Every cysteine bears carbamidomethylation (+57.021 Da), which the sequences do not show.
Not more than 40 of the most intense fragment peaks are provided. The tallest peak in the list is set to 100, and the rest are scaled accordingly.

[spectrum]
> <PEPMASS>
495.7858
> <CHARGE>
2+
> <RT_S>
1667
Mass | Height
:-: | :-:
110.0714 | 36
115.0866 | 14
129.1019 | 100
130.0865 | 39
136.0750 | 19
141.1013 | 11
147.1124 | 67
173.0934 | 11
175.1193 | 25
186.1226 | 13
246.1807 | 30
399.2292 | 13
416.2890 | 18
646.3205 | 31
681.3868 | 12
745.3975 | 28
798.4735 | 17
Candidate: KAM[+15.9949]IDAVVK [99%]
Modified residues: oxidation on M3; Bonds covered: 4 of 8
Fragment ions:
129.1019  y1-H2O
130.0865  y1-NH3
147.1124  y1
246.1807  y2
416.2890  y4
646.3205  b6
681.3868  b7-CH4SO
745.3975  b7
798.4735  y8-CH4SO

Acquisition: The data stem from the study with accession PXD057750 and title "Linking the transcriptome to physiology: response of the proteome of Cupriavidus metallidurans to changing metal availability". Derived from Cupriavidus metallidurans CH34. Experimental condition: medium: Tris-buffered mineral salt medium with sodium gluconate. Enzyme: trypsin. Instrument: Orbitrap Exploris 480 (fragmentation by HCD).